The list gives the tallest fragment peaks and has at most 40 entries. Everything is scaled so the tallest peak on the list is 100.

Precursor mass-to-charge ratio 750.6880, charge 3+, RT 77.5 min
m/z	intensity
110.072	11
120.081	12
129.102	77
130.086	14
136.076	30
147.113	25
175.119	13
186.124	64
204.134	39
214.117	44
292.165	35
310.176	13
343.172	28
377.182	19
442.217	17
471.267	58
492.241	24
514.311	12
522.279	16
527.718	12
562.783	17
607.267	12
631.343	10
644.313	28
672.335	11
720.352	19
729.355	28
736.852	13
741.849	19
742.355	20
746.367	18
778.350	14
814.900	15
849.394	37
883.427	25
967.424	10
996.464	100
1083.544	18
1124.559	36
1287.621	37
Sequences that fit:
  RGEKC(+47.98)GVEM(+15.99)LSLHDAENIGK (prob. 0.90)
Modified residues: trioxidation on C5 and oxidation on M9
Calculated monoisotopic mass: 2249.0416 Da
Precursor mass error: +0.2 ppm
Intensity explained: 48%
Bonds covered: 13 of 19
Source protein: Long-chain-fatty-acid--CoA ligase 5 (Acsl5, Q8JZR0)
Position in protein: 222-241
Protein's organism: Mus musculus
Residues the ladder does not order: R1-E3, G6-V7, S11-L12, A15-N17
Identified fragments:
110.072 imm. H
129.102 y1-H2O+
130.086 y1-NH3+
147.113 y1+
186.124 y2-H2O+
204.134 y2+
343.172 b3+
442.217 y8++
471.267 b4+
527.718 b9++
631.343 y6+
672.335 y12++
729.355 parent-CH4SO+++
736.852 y13++
746.367 y7+
778.350 b7+
814.900 y15++
883.427 y8+
967.424 b17++
1083.544 y10+

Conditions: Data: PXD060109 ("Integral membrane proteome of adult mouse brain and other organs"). Sample origin: Mus musculus. The peptides result from digestion with trypsin.